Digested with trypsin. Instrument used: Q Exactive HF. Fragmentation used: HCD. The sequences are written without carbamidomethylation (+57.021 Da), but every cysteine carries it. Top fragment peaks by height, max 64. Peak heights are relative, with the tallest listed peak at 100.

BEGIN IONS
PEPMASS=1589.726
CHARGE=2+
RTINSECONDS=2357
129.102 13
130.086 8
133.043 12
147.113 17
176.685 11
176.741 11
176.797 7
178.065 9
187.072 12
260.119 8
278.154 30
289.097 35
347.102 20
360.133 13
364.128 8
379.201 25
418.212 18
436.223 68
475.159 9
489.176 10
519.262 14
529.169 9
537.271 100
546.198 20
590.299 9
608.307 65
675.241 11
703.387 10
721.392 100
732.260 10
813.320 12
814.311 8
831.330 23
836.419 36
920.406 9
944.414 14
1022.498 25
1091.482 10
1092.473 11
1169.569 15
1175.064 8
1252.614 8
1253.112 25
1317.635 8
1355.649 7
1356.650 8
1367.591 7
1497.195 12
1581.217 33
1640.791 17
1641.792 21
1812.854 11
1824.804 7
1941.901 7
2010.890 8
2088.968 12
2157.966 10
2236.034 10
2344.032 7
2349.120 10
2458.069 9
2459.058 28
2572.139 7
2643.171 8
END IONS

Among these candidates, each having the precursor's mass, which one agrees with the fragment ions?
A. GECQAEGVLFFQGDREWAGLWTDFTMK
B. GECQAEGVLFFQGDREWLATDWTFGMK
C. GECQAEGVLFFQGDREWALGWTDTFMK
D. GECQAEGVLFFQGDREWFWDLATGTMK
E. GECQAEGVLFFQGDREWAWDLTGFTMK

Result: D, GECQAEGVLFFQGDREWFWDLATGTMK. Matched b and y ions per candidate: 17 for A, 16 for B, 16 for C, 24 for D and 17 for E.

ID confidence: almost certain
Interpreted peaks:
* 537.27 = y5+
* 721.39 = y7+
* 436.22 = y4+
* 608.31 = y6+
* 836.42 = y8+
* 289.10 = int CQ
* 1581.22 = p-NH3++
* 278.15 = y2+
* 379.20 = y3+
* 1022.50 = y9+
* 831.33 = b8+
* 1641.79 = y13+ M+1
* 347.10 = b3+
* 546.20 = b5+
* 418.21 = y4-H2O+
* 147.11 = y1+
* 1640.79 = y13+
* 1169.57 = y10+
* 519.26 = y5-H2O+
* 944.41 = b9+
* 129.10 = y1-H2O+
* 360.13 = int CQA
* 187.07 = b2+
* 813.32 = b8-H2O+
* 133.04 = C(cam) immonium
* 1812.85 = y15+
* 675.24 = b6+
* 703.39 = y7-H2O+
* 489.18 = int ECQA
* 1091.48 = b10+
* 732.26 = b7+
* 529.17 = b5-NH3+
* 590.30 = y6-H2O+
* 475.16 = b4+
* 2458.07 = b20+
* 814.31 = b8-NH3+
* 130.09 = y1-NH3+
* 1252.61 = y21++
* 1356.65 = y11+ M+1
* 1355.65 = y11+